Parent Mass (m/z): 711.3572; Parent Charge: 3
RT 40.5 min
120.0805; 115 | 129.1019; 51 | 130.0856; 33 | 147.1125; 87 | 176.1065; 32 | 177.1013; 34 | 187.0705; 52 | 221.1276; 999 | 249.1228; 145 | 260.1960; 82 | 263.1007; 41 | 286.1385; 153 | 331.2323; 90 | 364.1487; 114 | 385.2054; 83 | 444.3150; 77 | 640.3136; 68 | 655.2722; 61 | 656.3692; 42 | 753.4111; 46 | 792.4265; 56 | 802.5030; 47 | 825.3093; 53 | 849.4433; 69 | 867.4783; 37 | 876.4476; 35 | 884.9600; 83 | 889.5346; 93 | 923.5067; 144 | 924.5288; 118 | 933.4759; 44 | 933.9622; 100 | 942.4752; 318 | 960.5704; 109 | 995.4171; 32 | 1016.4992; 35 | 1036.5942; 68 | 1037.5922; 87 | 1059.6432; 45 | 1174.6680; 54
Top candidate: TFDANTGNHDVASGSTILALK
Confidence in the match: 99%
Modified residues: none
Theoretical neutral mass: 2131.0546 Da
Explained intensity: 78%
Order taken from the database: T1-F2, T6-N8, G14-I17
Ions assigned: 147.11 y(1) +K, 260.20 y(2) +L, 331.23 y(3) +A, 444.32 y(4) +L, 802.50 y(8), 889.53 y(9) +S, 960.57 y(10) +A, 1059.64 y(11) +V, 1174.67 y(12) +D, 656.37 y(13)++ +H, 792.43 y(16)++ +TGN, 849.44 y(17)++ +N, 884.96 y(18)++ +A, 942.48 y(19)++ +D, 249.12 b(2) +TF, 364.15 b(3) +D, 129.10 y(1)-H2O, 130.09 y(1)-NH3, 876.45 y(18)-NH3++, 933.48 y(19)-H2O++, 933.96 y(19)-NH3++, 221.13 a(2), 187.07 int. DA, 263.10 int. FD, 286.14 int. DVA, 120.08 imm F

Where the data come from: Experimental condition: run type: standard. Which fragmentation method? HCD. Sample: chemically synthesised peptides.